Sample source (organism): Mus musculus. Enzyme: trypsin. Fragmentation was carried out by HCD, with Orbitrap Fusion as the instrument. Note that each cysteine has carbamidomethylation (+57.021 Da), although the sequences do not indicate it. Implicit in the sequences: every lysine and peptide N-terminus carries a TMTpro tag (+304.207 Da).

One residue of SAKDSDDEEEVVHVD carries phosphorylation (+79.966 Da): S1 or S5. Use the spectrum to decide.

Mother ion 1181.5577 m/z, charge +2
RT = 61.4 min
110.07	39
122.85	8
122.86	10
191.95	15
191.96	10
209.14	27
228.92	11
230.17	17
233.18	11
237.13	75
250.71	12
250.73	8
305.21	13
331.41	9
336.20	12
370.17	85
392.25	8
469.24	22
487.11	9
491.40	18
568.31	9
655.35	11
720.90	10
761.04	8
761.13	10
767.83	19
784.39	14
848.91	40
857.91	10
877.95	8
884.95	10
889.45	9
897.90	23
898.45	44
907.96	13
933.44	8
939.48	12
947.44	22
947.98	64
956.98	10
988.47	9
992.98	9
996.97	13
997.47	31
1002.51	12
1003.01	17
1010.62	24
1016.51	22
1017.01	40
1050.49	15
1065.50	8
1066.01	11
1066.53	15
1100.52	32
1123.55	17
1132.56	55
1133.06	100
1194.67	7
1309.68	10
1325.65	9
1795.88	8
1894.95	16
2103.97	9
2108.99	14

b1 at 392.25 and b4 at 1010.62 will fit S5 but will not fit S1. The modification resides on S5; written in full, SAKDS(+79.97)DDEEEVVHVD.

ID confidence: 0.99
Peak labels:
parent-H3PO4++ iso1 1133.06
y3 370.17
internal-VH 237.13
b12-H3PO4++ 947.98
parent-H3PO4++ 1132.56
b11-H3PO4++ 898.45
b13-H3PO4++ iso1 1017.01
b10-H3PO4++ 848.91
Imm-H 110.07
internal-VH-CO 209.14
b4 1010.62
b10++ 897.90
b13-H3PO4++ 1016.51
b11++ 947.44
y4 469.24
b12-H3PO4 1894.95
b9-H3PO4++ 784.39
cleaved tag 305.21
b12++ 996.97
internal-VVH 336.20
b13++ iso1 1066.01
b7-H3PO4++ 655.35
b7-H3PO4 1309.68
b12-NH3++ 988.47
y5 568.31
b11-H3PO4 1795.88
b1 392.25
b13++ 1065.50
b6-H3PO4 1194.67